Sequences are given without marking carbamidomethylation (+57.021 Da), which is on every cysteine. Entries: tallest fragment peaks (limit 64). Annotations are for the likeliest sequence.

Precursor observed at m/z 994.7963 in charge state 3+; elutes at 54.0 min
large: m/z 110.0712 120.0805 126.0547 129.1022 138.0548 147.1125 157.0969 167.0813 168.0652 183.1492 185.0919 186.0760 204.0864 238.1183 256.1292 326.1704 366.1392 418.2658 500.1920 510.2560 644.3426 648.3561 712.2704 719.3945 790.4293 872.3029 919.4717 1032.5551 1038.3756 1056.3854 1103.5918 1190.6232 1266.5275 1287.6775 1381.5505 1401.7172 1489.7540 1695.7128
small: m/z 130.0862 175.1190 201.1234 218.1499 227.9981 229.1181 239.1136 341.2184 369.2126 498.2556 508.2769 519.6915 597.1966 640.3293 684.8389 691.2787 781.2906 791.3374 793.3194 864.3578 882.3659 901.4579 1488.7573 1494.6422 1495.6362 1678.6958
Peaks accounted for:
1287.6775,y13+
1056.3854,b9+
326.1704,internal-PID
872.3029,b7+
919.4717,y9+
500.1920,b4+
790.4293,y8+
1032.5551,y10+
1381.5505,b12+
644.3426,y13++
1266.5275,b11+
147.1125,y1+
1103.5918,y11+
719.3945,y7+
1190.6232,y12+
1401.7172,y14+
1695.7128,b15+
1038.3756,b9-H2O+
712.2704,b6+
510.2560,internal-PSPID
648.3561,y6+
110.0712,imm H
418.2658,y4+
185.0919,internal-PS
238.1183,internal-PSA-H2O
157.0969,internal-PS-CO
167.0813,internal-PS-H2O
256.1292,internal-PSA
1489.7540,y15+ iso1
129.1022,y1-H2O+
201.1234,y2-NH3+
130.0862,y1-NH3+
1495.6362,b13+ iso1
239.1136,b2+
498.2556,internal-PSALE
218.1499,y2+
640.3293,internal-PIDLSN
791.3374,b14++
369.2126,internal-PSAL
901.4579,y9-H2O+
1488.7573,y15+
691.2787,b12++
1678.6958,b15-NH3+
229.1181,internal-ID
519.6915,b9-H2O++
1494.6422,b13+
Peptide: HTTCPDCPSPIDLSNPSALEAATESLAK [confident]
Chemical formula: C124H200N34O47S2 | Explained intensity: 79% | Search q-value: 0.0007 | Protein's organism: Mus musculus

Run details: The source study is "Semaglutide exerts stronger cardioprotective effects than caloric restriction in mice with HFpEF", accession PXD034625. Sample origin: Mus musculus. Sample conditions: material: blood plasma. Digest: trypsin. Fragmentation technique: HCD.